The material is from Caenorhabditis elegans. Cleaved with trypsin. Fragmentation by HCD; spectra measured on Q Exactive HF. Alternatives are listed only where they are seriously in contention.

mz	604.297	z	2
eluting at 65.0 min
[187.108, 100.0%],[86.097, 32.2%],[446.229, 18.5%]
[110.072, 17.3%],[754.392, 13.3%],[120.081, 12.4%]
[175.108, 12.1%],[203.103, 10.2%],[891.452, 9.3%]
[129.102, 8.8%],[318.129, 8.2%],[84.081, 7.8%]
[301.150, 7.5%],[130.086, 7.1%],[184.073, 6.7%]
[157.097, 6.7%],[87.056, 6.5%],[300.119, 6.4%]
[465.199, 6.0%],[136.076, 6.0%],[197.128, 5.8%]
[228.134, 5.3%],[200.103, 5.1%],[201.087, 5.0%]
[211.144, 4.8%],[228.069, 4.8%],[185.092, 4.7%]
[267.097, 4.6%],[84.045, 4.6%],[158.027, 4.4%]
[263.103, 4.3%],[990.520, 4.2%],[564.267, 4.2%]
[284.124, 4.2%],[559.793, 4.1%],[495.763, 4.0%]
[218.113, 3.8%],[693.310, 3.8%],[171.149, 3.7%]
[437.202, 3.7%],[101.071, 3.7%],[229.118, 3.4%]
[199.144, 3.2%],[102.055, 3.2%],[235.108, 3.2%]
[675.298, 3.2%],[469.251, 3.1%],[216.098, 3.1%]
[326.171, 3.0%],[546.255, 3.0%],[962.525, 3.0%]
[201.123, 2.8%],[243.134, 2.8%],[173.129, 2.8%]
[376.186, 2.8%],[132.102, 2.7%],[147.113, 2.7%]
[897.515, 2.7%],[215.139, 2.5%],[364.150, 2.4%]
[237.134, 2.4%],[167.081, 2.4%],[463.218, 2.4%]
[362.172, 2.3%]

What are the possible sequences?
TTDFVELTNPA
Confidence in the match: secure, 99%

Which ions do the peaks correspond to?
y2 187.11; y3 301.15; b2 203.10; b3 318.13; b4 465.20; b5 564.27; b6 693.31; y3-NH3 284.12; b2-H2O 185.09; b3-H2O 300.12; b5-H2O 546.26; b6-H2O 675.30; a2 175.11; a4 437.20; LT-H2O internal 197.13; VE-CO internal 201.12; LT internal 215.14; TN internal 216.10; VE internal 229.12; DF-CO internal 235.11; EL internal 243.13; DF internal 263.10; DFV internal 362.17; TDF internal 364.15; FVE internal 376.19; TDFV internal 463.22; imm. E-H2O 84.05; imm. L/I 86.10; imm. N 87.06; imm. E 102.06; imm. F 120.08

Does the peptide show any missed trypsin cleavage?
Count: 0.

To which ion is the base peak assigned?
The m/z 187.108 peak is y2, meaning the last 2 residues (PA), charge 1+.